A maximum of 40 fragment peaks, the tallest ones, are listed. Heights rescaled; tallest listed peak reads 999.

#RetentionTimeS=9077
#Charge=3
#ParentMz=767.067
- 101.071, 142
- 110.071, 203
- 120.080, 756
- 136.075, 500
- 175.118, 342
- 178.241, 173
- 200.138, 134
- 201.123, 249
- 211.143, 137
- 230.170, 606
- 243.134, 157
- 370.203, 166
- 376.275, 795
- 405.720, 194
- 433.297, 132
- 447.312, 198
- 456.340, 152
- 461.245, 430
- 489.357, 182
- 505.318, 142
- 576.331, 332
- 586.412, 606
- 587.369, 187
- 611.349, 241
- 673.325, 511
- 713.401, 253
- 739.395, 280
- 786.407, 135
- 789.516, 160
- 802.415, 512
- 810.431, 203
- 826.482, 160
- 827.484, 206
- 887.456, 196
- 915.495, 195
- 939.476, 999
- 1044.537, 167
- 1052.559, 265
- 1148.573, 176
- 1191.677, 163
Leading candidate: (tmt)-FAQYAEIVNFTLPDGTQR [0.99]
Calculated mass: 2298.1847 Da
Bond coverage: 11 of 17
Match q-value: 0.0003
Protein match: Vacuolar proton pump subunit B (ATP6V1B1, A0ABI7XNK7)
Location: 59-76
Protein's organism: Felis catus
Measured neutral mass: 2298.179 Da
Order taken from the database: F1-Q3, N9-F10, P13-D14, G15-Q17
Assigned peaks: y1 = 175.118 | y4 = 461.245 | y6 = 673.325 | y7 = 786.407 | y8 = 887.456 | y10 = 1148.573 | b3 = 576.331 | b4 = 739.395 | b5 = 810.431 | b6 = 939.476 | b7 = 1052.559 | LP internal = 211.143 | EI internal = 243.134 | imm(Q) = 101.071 | imm(F) = 120.080 | imm(Y) = 136.075 | intact tag = 230.170

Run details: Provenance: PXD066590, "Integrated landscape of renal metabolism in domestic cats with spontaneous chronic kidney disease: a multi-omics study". Organism of origin: Felis catus. Digest: trypsin. Recorded on Orbitrap Fusion Lumos.